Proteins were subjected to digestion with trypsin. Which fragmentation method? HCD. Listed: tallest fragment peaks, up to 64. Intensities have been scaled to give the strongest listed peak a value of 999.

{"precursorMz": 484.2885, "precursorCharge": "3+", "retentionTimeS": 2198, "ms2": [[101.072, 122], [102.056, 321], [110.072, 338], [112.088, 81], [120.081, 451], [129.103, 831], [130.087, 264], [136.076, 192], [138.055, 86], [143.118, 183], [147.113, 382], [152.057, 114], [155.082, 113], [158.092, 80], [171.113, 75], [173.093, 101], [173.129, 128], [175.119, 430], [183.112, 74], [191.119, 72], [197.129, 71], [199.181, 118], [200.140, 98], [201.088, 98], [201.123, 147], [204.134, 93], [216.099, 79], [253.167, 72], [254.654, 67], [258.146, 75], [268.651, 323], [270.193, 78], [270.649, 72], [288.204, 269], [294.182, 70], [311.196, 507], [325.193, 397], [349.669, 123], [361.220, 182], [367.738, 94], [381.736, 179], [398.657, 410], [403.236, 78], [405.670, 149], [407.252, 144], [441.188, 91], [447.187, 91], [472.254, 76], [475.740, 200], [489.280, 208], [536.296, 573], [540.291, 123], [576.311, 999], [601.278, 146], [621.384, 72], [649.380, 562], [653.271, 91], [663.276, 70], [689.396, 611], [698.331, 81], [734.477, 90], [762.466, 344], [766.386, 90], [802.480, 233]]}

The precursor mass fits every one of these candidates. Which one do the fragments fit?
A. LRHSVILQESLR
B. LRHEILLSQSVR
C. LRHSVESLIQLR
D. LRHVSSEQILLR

Candidate B. Count of matched b and y ions: 4 for A, 14 for B, 4 for C and 4 for D.

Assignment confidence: 0.99
Peak identities:
ion	m/z
y1	175.12
y3	361.22
y4	489.28
y5	576.31
y6	689.40
y7	802.48
b2	270.19
b3	407.25
b4	536.30
b4++	268.65
b5	649.38
b5++	325.19
b6	762.47
b6++	381.74
y1-NH3	158.09
y4-NH3	472.25
b2-NH3	253.17
a5	621.38
int(LS-CO)	173.13
int(LS-H2O)	183.11
int(LS)	201.12
int(SQ)	216.10
imm Q	101.07
imm E	102.06
imm H	110.07
imm R-NH3	112.09